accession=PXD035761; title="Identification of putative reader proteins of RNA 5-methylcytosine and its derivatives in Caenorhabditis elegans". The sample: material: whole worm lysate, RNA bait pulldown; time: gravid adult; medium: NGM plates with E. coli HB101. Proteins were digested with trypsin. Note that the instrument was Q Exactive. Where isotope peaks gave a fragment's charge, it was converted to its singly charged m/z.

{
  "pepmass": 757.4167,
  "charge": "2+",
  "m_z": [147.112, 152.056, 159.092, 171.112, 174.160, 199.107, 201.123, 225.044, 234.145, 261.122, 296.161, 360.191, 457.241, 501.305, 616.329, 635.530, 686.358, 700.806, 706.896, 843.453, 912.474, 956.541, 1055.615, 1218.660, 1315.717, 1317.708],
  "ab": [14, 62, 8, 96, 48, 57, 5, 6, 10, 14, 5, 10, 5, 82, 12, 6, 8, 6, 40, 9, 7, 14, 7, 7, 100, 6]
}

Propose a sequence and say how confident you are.
TPPYVINLDPAVSK (0.99)

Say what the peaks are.
147.11: y1; 171.11: a2; 199.11: b2; 234.15: y2; 261.12: internal PY; 296.16: b3; 360.19: internal PYV; 457.24: internal PPYV; 501.31: y5; 616.33: y6; 706.90: y13^2; 843.45: y8; 956.54: y9; 1055.62: y10; 1218.66: y11; 1315.72: y12

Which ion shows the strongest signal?
That peak, m/z 1315.717, is y12: the last 12 residues (PYVINLDPAVSK), charge 1+.